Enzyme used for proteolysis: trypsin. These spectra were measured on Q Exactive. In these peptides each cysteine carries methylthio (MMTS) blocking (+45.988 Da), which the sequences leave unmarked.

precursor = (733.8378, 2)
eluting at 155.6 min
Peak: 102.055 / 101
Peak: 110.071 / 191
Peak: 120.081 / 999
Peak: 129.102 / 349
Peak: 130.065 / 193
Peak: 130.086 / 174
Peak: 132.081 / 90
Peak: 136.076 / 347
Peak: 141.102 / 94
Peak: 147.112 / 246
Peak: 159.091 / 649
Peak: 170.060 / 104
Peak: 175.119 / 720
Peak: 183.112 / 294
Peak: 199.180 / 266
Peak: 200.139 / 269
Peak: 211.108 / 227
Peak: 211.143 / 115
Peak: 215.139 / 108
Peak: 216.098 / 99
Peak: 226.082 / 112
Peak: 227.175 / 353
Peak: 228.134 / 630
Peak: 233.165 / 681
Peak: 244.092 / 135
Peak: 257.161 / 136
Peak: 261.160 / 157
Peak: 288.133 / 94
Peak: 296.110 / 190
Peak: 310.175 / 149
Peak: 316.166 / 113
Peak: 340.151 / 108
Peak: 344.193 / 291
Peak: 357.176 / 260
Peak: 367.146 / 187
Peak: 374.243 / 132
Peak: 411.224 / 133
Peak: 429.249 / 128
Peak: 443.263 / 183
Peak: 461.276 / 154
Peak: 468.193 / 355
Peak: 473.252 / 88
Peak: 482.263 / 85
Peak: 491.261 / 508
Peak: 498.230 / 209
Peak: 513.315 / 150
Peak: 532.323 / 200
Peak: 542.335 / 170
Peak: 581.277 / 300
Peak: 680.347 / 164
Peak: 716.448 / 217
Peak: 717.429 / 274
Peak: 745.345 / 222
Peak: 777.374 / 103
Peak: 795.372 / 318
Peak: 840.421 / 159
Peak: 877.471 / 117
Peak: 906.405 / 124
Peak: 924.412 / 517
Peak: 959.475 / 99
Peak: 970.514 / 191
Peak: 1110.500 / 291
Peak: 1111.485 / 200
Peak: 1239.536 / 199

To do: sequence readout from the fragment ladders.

Precursor record: m/z 733.8378 | charge 2+ | neutral mass 1465.661 Da.

We read the y series from the C-terminus, starting from water plus a proton (19.018):
y1 147.112: +128.094 = K
y2 296.110: +148.998 = C(+45.99)
y3 367.146: +71.036 = A
y4 468.193: +101.047 = T
y5 581.277: +113.084 = L/I
y6 680.347: +99.070 = V
y7 795.372: +115.025 = D
y8 924.412: +129.040 = E
y9 1110.500: +186.088 = W
y10 1239.536: +129.036 = E
Last y ion to whole peptide (MH+): 227.13 = perhaps A + R, or L/I + N, or Q + V (order unknown)

b series, N-terminal end first, starting from the mass of a proton (1.007):
b2 228.134: +227.127 = perhaps A + R, or L/I + N, or Q + V (order unknown)
b3 357.176: +129.042 = E

The steps fix [227.127]EWEDVLTACK, where a mass stands for residues that they leave open. Each L may be isoleucine.

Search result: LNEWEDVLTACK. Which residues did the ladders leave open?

- LN: calculated 227.127, observed 227.127
The peptide's calculated mass is 1465.658 Da.

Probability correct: 99%
Fragment annotation: imm(E) at 102.06; y1-H2O+ at 129.10; y1-NH3+ at 130.09; y1+ at 147.11; imm(W) at 159.09; a2+ at 200.14; b2-NH3+ at 211.11; b2+ at 228.13; y2+ at 296.11; b3-NH3+ at 340.15; b3+ at 357.18; y3+ at 367.15; y4+ at 468.19; y5+ at 581.28; y6+ at 680.35; y7+ at 795.37; y8-H2O+ at 906.41; y8+ at 924.41; y9+ at 1110.50; y10+ at 1239.54